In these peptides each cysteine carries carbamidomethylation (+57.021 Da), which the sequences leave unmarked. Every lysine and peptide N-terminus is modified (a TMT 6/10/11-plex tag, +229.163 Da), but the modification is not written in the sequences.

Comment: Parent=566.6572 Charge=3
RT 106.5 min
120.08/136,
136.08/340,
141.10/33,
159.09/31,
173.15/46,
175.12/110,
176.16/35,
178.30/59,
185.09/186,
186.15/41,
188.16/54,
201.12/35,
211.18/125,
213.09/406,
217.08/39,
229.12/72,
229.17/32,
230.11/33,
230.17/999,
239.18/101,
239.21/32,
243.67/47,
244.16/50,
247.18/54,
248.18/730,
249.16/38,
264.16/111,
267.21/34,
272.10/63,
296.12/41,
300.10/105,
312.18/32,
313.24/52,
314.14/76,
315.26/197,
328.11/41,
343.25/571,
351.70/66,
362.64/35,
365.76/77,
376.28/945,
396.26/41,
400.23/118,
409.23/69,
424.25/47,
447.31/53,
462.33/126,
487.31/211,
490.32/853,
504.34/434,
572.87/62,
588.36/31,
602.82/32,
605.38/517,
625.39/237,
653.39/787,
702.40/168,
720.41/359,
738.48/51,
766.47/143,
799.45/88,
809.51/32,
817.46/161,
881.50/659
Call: LFYLDPDTQK
Est. probability: 99%
Mods: only the fixed ones; Share of listed intensity explained: 80%; Protein's organism: Mus musculus; Measured neutral mass: 1696.950 Da
Ions assigned: 120.08 is imm F | 136.08 is imm Y | 185.09 is internal-DP-CO | 201.12 is internal-LD-CO | 213.09 is internal-DP | 217.08 is internal-DT | 229.12 is internal-LD | 230.11 is internal-TQ | 230.17 is cleaved tag | 244.16 is y2-NH3 2+ | 296.12 is internal-PDT-H2O | 314.14 is internal-PDT | 315.26 is a1 | 328.11 is internal-DPD | 343.25 is b1 | 351.70 is y4-H2O 2+ | 376.28 is y1 | 400.23 is y5-H2O 2+ | 409.23 is y5 2+ | 462.33 is a2 | 487.31 is y2-NH3 | 490.32 is b2 | 504.34 is y2 | 588.36 is y3-NH3 | 605.38 is y3 | 625.39 is a3 | 653.39 is b3 | 702.40 is y4-H2O | 720.41 is y4 | 738.48 is a4 | 766.47 is b4 | 799.45 is y5-H2O | 817.46 is y5 | 881.50 is b5

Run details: Organism(s): Mus musculus. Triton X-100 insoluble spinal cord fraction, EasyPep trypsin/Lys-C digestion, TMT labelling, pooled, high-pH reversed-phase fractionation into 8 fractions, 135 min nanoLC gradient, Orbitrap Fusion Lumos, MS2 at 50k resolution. The sample: material: spinal cord, Triton X-100 insoluble fraction; extract: 0.5% Triton X-100 insoluble fraction. enzyme=trypsin. Source instrument: Orbitrap Fusion Lumos.